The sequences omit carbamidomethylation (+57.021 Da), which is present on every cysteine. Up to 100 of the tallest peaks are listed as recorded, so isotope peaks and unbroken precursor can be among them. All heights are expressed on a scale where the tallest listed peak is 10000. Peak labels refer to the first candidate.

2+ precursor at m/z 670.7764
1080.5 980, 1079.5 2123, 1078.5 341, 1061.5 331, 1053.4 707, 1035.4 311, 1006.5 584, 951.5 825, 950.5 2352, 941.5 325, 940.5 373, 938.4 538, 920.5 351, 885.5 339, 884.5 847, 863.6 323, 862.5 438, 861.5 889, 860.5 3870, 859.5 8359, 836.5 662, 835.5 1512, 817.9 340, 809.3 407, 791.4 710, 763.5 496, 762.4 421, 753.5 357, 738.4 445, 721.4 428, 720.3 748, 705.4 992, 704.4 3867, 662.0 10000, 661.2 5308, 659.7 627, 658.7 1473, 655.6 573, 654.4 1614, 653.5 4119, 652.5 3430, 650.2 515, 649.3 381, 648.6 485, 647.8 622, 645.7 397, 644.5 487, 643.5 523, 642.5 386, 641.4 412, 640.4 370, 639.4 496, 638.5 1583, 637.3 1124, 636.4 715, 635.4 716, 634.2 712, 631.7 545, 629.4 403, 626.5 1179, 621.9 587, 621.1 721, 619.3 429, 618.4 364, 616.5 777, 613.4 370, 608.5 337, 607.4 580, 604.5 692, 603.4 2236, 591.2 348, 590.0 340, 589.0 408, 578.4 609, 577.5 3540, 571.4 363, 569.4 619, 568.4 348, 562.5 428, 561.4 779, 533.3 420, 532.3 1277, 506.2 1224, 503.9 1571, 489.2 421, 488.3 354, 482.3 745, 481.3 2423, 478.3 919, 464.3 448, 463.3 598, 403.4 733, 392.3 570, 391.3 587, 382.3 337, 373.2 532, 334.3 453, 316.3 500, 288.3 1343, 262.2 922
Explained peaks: 288.3 -> y2 +LR, 403.4 -> y3 +D, 532.3 -> y4 +E, 603.4 -> y5 +A, 704.4 -> y6 +T, 835.5 -> y7 +M, 950.5 -> y8 +D, 1079.5 -> y9 +E, 262.2 -> b2 +CT, 391.3 -> b3 +E, 506.2 -> b4 +D, 637.3 -> b5 +M, 738.4 -> b6 +T, 809.3 -> b7 +A, 938.4 -> b8 +E, 1053.4 -> b9 +D, 373.2 -> b3-H2O, 488.3 -> b4-H2O, 619.3 -> b5-H2O, 720.3 -> b6-H2O, 920.5 -> b8-H2O, 662.0 -> prec-H2O++, 533.3 -> y4 isotope, 604.5 -> y5 isotope, 705.4 -> y6 isotope, 721.4 -> b6-H2O isotope, 836.5 -> y7 isotope, 951.5 -> y8 isotope, 1080.5 -> y9 isotope
Call: CTEDMTAEDLR (99%)
Chemical formula: C51H85N15O23S2
Mass error: -0.1 ppm
Intensity explained: 36%
Neutral mass: 1339.538 Da
Order taken from the database: C1-T2, L10-R11

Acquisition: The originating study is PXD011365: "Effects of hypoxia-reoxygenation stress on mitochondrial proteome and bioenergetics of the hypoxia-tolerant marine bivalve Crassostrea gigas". Material from Magallana gigas was analysed. Sample details: material: gill mitochondria; extract: phosphoprotein-enriched mitochondrial proteins. Digestion of the proteins employed trypsin. Low-resolution MS/MS; allow 0.5 m/z on fragment masses.